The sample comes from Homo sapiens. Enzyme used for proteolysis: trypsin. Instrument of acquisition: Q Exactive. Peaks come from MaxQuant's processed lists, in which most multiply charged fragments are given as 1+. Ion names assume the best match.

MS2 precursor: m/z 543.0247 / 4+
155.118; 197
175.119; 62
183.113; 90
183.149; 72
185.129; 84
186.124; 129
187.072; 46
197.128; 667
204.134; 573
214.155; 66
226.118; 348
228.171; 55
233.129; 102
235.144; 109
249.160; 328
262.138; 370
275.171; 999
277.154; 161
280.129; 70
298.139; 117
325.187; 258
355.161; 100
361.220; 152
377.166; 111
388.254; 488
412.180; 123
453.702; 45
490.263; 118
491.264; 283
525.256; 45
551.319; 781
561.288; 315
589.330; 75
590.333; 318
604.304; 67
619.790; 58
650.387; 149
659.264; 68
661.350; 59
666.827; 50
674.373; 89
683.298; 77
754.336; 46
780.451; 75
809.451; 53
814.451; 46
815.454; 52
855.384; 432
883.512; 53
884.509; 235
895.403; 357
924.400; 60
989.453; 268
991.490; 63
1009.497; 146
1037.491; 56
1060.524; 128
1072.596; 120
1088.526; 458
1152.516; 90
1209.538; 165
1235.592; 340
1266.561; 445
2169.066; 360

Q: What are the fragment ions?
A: [(262.138, "y2"), (377.166, "y3"), (525.256, "b5"), (561.288, "y5"), (604.304, "b6-H2O"), (666.827, "b12++"), (674.373, "y6"), (989.453, "b9"), (1060.524, "a10"), (1088.526, "b10"), (1235.592, "b11"), (2169.066, "precursor")]

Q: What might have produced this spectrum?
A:
#1 SGSHRPHTEVFPYILADDK - 99%

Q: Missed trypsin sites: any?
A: The peptide contains none.

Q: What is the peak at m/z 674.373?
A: The peak at m/z 674.373 is y6: the last 6 residues (ILADDK), charge 1+.

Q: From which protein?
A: Protein kinase C-binding protein NELL2 (NELL2, Q99435), residues 131 to 149.

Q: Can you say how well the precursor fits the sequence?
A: The mass error is +2.1 ppm, as the calculated m/z is 543.0235.